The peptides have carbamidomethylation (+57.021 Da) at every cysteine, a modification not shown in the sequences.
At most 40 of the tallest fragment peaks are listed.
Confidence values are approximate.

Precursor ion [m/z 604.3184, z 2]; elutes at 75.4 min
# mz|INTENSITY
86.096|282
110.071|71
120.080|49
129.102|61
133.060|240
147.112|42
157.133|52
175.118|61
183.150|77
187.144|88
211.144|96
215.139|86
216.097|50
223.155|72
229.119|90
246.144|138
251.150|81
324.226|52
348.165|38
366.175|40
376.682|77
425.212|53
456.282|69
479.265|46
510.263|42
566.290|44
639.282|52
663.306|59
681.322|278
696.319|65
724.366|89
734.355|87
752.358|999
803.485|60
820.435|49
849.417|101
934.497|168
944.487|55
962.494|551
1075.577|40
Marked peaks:
133.06 → y1 +N
246.14 → y2 +L
456.28 → y4 +PL
251.15 → b2 +HI
366.18 → b3 +D
479.27 → b4 +L
566.29 → b5 +S
681.32 → b6 +D
752.36 → b7 +A
376.68 → b7 2+
849.42 → b8 +P
425.21 → b8 2+
962.49 → b9 +L
1075.58 → b10 +L
229.12 → y2-NH3
348.17 → b3-H2O
663.31 → b6-H2O
734.36 → b7-H2O
944.49 → b9-H2O
223.16 → a2
724.37 → a7
934.50 → a9
183.15 → int. PL-CO
211.14 → int. PL
324.23 → int. PLL
86.10 → L/I immonium
110.07 → H immonium
Candidate: HIDLSDAPLLN (99%)
Modified residues: none
Molecular formula: C53H86N14O18
Monoisotopic mass: 1206.6245 Da
Precursor error: -1.8 ppm
Matched intensity: 84%
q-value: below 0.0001
Neutral mass: 1206.622 Da
Residues the ladder does not order: H1-I2

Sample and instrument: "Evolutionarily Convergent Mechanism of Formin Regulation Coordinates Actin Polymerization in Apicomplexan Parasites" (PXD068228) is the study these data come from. The sample derives from Toxoplasma gondii ME49. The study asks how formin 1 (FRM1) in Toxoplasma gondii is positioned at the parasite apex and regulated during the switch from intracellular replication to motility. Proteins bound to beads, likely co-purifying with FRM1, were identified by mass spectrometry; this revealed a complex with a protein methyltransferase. Recorded for this sample: strain: ME49; extract: in-gel tryptic digest. enzyme=trypsin. Data acquired on Orbitrap Eclipse.